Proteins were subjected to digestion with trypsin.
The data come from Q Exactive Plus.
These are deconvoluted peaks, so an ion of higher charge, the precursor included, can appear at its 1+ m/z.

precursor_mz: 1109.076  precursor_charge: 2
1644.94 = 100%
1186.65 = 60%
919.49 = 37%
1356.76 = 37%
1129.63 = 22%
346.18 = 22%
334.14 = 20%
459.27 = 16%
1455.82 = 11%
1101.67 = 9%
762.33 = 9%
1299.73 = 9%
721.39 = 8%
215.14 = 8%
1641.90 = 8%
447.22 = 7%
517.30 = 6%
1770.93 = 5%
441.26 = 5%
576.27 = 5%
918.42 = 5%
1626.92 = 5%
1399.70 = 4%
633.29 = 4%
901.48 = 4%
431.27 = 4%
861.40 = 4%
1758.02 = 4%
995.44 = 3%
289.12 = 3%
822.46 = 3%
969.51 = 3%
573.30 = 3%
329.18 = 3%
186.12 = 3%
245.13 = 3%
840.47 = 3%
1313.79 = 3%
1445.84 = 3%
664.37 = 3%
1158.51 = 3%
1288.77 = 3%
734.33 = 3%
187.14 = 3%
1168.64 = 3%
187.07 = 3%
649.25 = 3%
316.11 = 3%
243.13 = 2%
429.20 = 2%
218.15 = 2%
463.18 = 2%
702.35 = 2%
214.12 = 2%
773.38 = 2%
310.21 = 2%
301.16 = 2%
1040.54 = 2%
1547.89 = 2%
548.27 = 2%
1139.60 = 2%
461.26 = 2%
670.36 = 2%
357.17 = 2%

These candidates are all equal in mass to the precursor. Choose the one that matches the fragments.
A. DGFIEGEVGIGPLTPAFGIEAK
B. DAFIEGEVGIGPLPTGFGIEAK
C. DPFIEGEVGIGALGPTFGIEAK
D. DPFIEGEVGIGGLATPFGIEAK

Option B, DAFIEGEVGIGPLPTGFGIEAK. Number of matched b and y ions: 3 for A, 20 for B, 4 for C and 3 for D.

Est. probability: 0.99
Fragment matches: 218.15 = y2+ +AK, 517.30 = y5+ +GIE, 664.37 = y6+ +F, 721.39 = y7+ +G, 919.49 = y9+ +PT, 1129.63 = y11+ +PL, 1186.65 = y12+ +G, 1299.73 = y13+ +I, 1356.76 = y14+ +G, 1455.82 = y15+ +V, 1641.90 = y17+ +GE, 1770.93 = y18+ +E, 187.07 = b2+ +DA, 334.14 = b3+ +F, 447.22 = b4+ +I, 576.27 = b5+ +E, 633.29 = b6+ +G, 762.33 = b7+ +E, 861.40 = b8+ +V, 918.42 = b9+ +G, 329.18 = y3-H2O+, 901.48 = y9-H2O+, 1168.64 = y12-H2O+, 670.36 = y14-NH3++, 548.27 = a5+, 734.33 = a7+, 215.14 = internal IE-CO, 243.13 = internal IE, 316.11 = internal EGE, 429.20 = internal IEGE, 573.30 = internal PTGFGI